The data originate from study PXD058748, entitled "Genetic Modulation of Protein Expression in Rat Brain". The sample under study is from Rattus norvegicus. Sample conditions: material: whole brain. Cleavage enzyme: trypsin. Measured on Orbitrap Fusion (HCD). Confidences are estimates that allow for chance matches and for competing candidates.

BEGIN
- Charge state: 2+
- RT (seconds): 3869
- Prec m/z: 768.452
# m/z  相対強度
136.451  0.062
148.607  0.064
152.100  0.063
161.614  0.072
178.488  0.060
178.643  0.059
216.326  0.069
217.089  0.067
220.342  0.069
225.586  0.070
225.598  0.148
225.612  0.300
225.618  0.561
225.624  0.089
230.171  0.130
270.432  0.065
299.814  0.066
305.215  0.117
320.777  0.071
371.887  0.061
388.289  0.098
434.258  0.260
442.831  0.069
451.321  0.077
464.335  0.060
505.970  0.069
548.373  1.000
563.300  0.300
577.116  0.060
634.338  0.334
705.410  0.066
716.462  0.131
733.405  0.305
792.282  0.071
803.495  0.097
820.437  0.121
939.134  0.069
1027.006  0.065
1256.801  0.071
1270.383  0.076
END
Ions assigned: 451.321 y1 +K(+304.21), 548.373 y2 +P, 716.462 y4 +PA, 803.495 y5 +S, 434.258 b1 +(+304.21)-E, 563.300 b2 +E, 634.338 b3 +A, 733.405 b4 +V, 820.437 b5 +S, 705.410 a4, 305.215 cleaved tag
Ranking:
1. (+304.21)-EEAVSPAPK(+304.21): high
Modifications: a TMTpro tag on the N-terminus and a TMTpro tag on K9
Formula: C56[13C]14H116N12[15N]4O21
Bond coverage: 7 of 8
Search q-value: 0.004
Protein match: Coiled-coil domain containing 9 (Ccdc9, M0RA86)
Residues: 358-366
Species: Rattus norvegicus
Neutral mass: 1534.889 Da
Stretches of unproven order: P6-A7